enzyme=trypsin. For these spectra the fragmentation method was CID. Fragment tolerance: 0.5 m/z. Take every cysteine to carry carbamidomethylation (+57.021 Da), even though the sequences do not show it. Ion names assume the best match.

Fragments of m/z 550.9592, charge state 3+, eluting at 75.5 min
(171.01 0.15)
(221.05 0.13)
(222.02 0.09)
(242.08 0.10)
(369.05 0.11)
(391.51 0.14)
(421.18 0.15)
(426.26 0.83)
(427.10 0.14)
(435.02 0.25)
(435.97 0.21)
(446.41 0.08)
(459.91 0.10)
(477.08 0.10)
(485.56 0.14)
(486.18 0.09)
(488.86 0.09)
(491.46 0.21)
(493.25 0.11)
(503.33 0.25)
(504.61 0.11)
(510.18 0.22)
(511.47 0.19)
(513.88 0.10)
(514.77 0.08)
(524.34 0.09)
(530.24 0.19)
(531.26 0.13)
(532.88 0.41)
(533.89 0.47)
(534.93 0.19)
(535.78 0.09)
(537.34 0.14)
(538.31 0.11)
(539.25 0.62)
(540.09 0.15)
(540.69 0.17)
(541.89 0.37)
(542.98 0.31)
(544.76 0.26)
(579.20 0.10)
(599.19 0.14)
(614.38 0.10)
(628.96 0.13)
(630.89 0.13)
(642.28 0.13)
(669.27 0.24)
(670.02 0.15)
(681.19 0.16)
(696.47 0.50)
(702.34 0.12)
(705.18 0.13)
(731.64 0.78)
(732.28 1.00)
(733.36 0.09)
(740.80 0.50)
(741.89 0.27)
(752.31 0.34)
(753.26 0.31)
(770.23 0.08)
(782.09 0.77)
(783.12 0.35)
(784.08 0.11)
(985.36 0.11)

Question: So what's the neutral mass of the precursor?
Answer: 1649.856 Da [(m/z − 1.00728) × 3].

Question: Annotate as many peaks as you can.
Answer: {"681.19": "y5", "740.80": "y13++", "171.01": "b2", "242.08": "b3", "669.27": "b7", "770.23": "b8", "696.47": "b13++", "426.26": "b9-H2O++"}

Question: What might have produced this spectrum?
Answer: GLAADLQTVTEEYIK
Certainty: 0.98

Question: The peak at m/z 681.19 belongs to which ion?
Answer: The peak at m/z 681.19 belongs to y5, i.e. the last 5 residues (EEYIK), charge 1+.

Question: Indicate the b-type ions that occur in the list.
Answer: b2, b3, b7, b8 and b13.

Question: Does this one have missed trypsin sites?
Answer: No site was missed.

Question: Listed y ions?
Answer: y5 and y13.